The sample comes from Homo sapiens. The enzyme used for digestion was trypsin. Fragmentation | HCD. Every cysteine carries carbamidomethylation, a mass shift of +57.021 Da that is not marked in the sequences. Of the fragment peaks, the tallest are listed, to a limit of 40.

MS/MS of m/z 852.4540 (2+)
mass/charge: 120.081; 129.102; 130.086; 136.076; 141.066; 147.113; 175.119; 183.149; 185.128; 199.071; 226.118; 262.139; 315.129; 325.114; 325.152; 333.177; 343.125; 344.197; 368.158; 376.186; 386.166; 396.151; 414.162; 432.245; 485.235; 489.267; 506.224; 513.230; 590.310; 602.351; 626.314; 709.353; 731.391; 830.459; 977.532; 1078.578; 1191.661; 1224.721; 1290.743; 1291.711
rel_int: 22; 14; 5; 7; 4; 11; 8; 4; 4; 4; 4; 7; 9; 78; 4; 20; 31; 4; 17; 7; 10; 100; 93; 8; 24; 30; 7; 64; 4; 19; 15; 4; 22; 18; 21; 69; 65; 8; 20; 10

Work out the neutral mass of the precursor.
With 1.00728 as the proton mass, (m/z − 1.00728) × 2 = 1702.893 Da.

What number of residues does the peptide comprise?
It has 17 residues.

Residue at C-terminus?
K, lysine.

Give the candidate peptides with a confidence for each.
- [-17.0265]-QSGSAVITFVEIGVADK, 90%

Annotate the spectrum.
396.151 -> b5-H2O, 414.162 -> b5, 325.114 -> b4-H2O, 1078.578 -> y10, 1191.661 -> y11, 513.230 -> b6, 343.125 -> b4, 489.267 -> y5, 485.235 -> a6, 120.081 -> Imm-F, 731.391 -> y7, 977.532 -> y9, 333.177 -> y3, 602.351 -> y6, 830.459 -> y8, 626.314 -> b7, 129.102 -> y1-H2O, 147.113 -> y1, 386.166 -> a5, 315.129 -> a4, 432.245 -> y4, 376.186 -> int(FVE), 262.139 -> y2, 130.086 -> y1-NH3, 199.071 -> b2, 709.353 -> b8-H2O

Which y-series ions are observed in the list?
y1, y2, y3, y4, y5, y6, y7, y8, y9, y10 and y11.

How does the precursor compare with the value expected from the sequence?
theoretical_mz=852.4462; error=+9.2 ppm.